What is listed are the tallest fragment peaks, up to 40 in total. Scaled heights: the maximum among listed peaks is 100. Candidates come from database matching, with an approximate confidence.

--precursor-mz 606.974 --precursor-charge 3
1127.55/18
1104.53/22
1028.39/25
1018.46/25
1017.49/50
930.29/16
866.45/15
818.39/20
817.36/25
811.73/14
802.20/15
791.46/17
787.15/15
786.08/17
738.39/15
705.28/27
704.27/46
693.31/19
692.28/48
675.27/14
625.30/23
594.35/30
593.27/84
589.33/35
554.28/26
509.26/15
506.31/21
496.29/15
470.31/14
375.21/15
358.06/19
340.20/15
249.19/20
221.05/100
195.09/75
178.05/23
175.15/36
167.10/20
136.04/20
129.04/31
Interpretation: TFTLDHSPEVVSMVTR
Confidence: almost certain
Mods: none | Chemical formula: C79H127N21O26S | Theoretical neutral mass: 1817.8982 Da | Bond coverage: 9 of 15 | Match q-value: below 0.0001 | Order not shown by the fragments: T1-F2, T3-H6, P8-E9, V14-T15
Peak annotations: y1 at 175.15, a2 at 221.05, b2 at 249.19, b6^2 or y3-NH3 at 358.06, y3 at 375.21, y4 at 506.31, y9^2 at 509.26, y5 at 593.27, y5 M+1 at 594.35, y6-NH3 at 675.27, y6 at 692.28, y6 M+1 at 693.31, y14^2 at 786.08, y7 at 791.46, b7 at 802.20, y9 at 1017.49, y9 M+1 at 1018.46, b9 at 1028.39, y10 at 1104.53, b10 at 1127.55

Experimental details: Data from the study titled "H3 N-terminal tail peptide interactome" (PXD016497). Source organism: Xenopus laevis. The sample: material: egg extract; extract: biotinylated H3.3 N-terminal tail peptide pull-down, streptavidin beads. Proteolytic enzyme: trypsin. MS instrument: Orbitrap Fusion | fragmentation: HCD. Fragment tolerance: 0.5 m/z.